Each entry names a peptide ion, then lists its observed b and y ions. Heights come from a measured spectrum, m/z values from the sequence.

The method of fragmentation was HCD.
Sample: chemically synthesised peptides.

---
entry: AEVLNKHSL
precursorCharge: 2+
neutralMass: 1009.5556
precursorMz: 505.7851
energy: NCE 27
x: [132.102, 201.087, 219.134, 299.669, 300.155, 356.193, 396.722, 405.745, 413.239, 440.238, 470.267, 484.288, 527.282, 598.331, 655.377, 711.415, 810.483, 879.468, 939.526]
rel_int: [3, 95, 28, 1, 44, 22, 23, 100, 7, 50, 26, 11, 3, 49, 2, 72, 52, 2, 2]
assignment: ["y1", "b2", "y2", "y5^2", "b3", "y3", "b7^2", "y7^2", "b4", "b8^2", "y8^2", "y4", "b5", "y5", "b6", "y6", "y7", "b8", "y8"]

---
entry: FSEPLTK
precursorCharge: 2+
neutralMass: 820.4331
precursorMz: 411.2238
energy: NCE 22
x: [147.113, 235.108, 248.160, 458.297, 574.287, 587.340, 674.372]
rel_int: [19, 37, 7, 40, 6, 60, 100]
assignment: ["y1", "b2", "y2", "y4", "b5", "y5", "y6"]

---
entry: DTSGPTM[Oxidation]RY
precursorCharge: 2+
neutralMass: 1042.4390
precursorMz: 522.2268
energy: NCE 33
x: [182.081, 217.082, 338.182, 342.163, 361.135, 370.673, 414.189, 485.218, 586.265, 683.318, 740.340, 827.372]
rel_int: [100, 24, 5, 58, 1, 16, 18, 10, 19, 50, 52, 55]
assignment: ["y1", "b2", "y2", "y5^2", "b4", "y6^2", "y7^2", "y3", "y4", "y5", "y6", "y7"]

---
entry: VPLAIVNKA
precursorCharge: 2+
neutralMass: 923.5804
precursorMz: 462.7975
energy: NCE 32
x: [197.128, 218.150, 310.213, 332.193, 364.737, 381.250, 413.263, 431.261, 494.334, 544.345, 593.402, 615.382, 707.445, 728.466, 825.519]
rel_int: [23, 14, 5, 20, 1, 10, 100, 21, 14, 23, 3, 64, 4, 41, 19]
assignment: ["b2", "y2", "b3", "y3", "y7^2", "b4", "y8^2", "y4", "b5", "y5", "b6", "y6", "b7", "y7", "y8"]

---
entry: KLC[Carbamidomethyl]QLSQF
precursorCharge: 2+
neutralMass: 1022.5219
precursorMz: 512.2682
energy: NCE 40
x: [166.086, 242.186, 265.641, 294.145, 365.699, 381.177, 530.276, 643.360, 730.392, 858.450]
rel_int: [100, 7, 2, 8, 4, 1, 31, 13, 7, 2]
assignment: ["y1", "b2", "b4^2", "y2", "b6^2", "y3", "b4", "b5", "b6", "b7"]

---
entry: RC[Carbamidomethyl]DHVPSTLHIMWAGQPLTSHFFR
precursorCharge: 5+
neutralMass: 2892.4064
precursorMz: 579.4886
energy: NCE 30
x: [175.119, 285.116, 303.661, 322.187, 334.650, 347.177, 397.701, 401.861, 432.166, 439.556, 454.243, 469.256, 477.217, 483.236, 502.769, 533.759, 545.262, 566.799, 568.941, 569.225, 587.949, 595.309, 602.288, 606.315, 630.635, 630.828, 658.830, 668.293, 693.347, 710.363, 723.867, 724.350, 742.714, 789.388, 794.394, 817.390, 852.909, 881.419, 907.478, 1004.531, 1021.525, 1066.510, 1189.611, 1260.648]
rel_int: [9, 65, 6, 4, 35, 2, 5, 19, 16, 5, 3, 9, 3, 3, 53, 11, 3, 2, 7, 100, 8, 9, 26, 15, 4, 8, 6, 29, 20, 3, 16, 18, 16, 7, 39, 4, 3, 7, 9, 53, 2, 5, 4, 3]
assignment: ["y1", "b4^2", "y4^2", "y2", "b5^2", "y5^2", "y6^2", "b10^3", "b3", "b11^3", "y7^2", "y3", "b8^2", "b12^3", "y8^2", "b9^2", "b13^3", "y9^2", "b14^3", "b4", "b15^3", "y10^2", "b10^2", "y4", "b16^3", "y11^2", "b11^2", "b5", "y5", "y18^3", "y12^2", "b12^2", "y19^3", "y13^2", "y6", "b13^2", "b14^2", "b15^2", "y7", "y8", "y17^2", "b9", "y10", "y11"]

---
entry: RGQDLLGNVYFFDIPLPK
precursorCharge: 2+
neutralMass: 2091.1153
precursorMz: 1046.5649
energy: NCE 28
x: [147.113, 244.166, 357.250, 454.302, 457.215, 477.262, 558.793, 567.386, 570.299, 632.328, 682.413, 683.383, 705.862, 740.405, 763.375, 819.917, 829.482, 854.448, 868.444, 953.516, 976.550, 1116.580, 1139.614, 1263.648, 1410.716, 1525.743, 1635.915, 1638.828, 1848.964]
rel_int: [3, 100, 1, 91, 24, 4, 6, 63, 3, 7, 5, 5, 4, 2, 25, 7, 4, 3, 7, 13, 1, 11, 4, 8, 6, 55, 5, 32, 12]
assignment: ["y1", "y2", "y3", "y4", "b4", "b9^2", "b10^2", "y5", "b5", "b11^2", "y6", "b6", "b12^2", "b7", "b13^2", "b14^2", "y7", "b8", "b15^2", "b9", "y8", "b10", "y9", "b11", "b12", "b13", "y14", "b14", "b16"]

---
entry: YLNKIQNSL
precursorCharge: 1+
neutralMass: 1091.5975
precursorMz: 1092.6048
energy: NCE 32
x: [219.134, 277.155, 391.198, 519.293, 632.377, 702.414, 760.435, 816.457, 874.478, 961.510]
rel_int: [7, 43, 31, 48, 100, 16, 25, 11, 10, 9]
assignment: ["y2", "b2", "b3", "b4", "b5", "y6", "b6", "y7", "b7", "b8"]

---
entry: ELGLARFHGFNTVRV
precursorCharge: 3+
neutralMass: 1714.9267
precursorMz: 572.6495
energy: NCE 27
x: [118.086, 243.134, 274.187, 300.155, 368.211, 373.256, 396.722, 413.239, 462.756, 465.251, 474.303, 484.277, 491.267, 538.785, 564.801, 588.346, 616.836, 621.823, 640.378, 652.355, 672.346, 708.897, 735.415, 737.407, 787.446, 792.436, 793.949, 924.505, 929.495, 1076.564]
rel_int: [1, 9, 1, 4, 1, 2, 1, 1, 6, 3, 4, 1, 5, 1, 3, 11, 5, 1, 1, 25, 1, 6, 5, 100, 1, 15, 6, 1, 1, 1]
assignment: ["y1", "b2", "y2", "b3", "y6^2", "y3", "y7^2", "b4", "b8^2", "y8^2", "y4", "b5", "b9^2", "y9^2", "b10^2", "y5", "y10^2", "b11^2", "b6", "y11^2", "b12^2", "y12^2", "y6", "y13^2", "b7", "y7", "y14^2", "b8", "y8", "y9"]

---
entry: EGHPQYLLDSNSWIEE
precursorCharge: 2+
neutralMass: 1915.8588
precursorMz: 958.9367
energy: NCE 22
x: [148.060, 277.103, 324.130, 390.187, 549.242, 576.266, 627.791, 663.298, 671.307, 712.305, 764.347, 777.341, 820.889, 825.389, 864.373, 885.410, 938.473, 979.400, 1053.500, 1092.484, 1140.532, 1254.575, 1341.607, 1527.686, 1640.770]
rel_int: [9, 67, 11, 74, 6, 23, 9, 10, 48, 12, 99, 5, 100, 21, 5, 83, 33, 8, 22, 8, 7, 21, 44, 46, 39]
assignment: ["y1", "y2", "b3", "y3", "b5", "y4", "b11^2", "y5", "b12^2", "b6", "b13^2", "y6", "b14^2", "b7", "y7", "b15^2", "b8", "y8", "b9", "y9", "b10", "b11", "b12", "b13", "b14"]

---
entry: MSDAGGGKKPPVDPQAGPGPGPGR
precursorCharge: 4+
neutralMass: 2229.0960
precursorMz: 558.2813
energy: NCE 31
x: [175.119, 219.080, 242.137, 319.174, 329.193, 334.107, 347.685, 386.215, 405.144, 483.267, 495.759, 531.928, 540.289, 563.290, 620.803, 637.342, 669.330, 694.363, 700.359, 733.359, 765.400, 768.877, 797.388, 832.398, 874.425, 990.512]
rel_int: [9, 9, 52, 48, 24, 16, 8, 32, 3, 100, 5, 3, 71, 4, 17, 47, 3, 24, 6, 19, 15, 4, 29, 5, 5, 5]
assignment: ["y1", "b2", "y5^2", "y7^2", "y3", "b3", "y8^2", "y4", "b4", "y5", "y11^2", "b17^3", "y6", "b12^2", "b13^2", "y7", "b14^2", "y8", "y23^3", "b15^2", "y9", "b16^2", "b17^2", "b9", "b19^2", "y11"]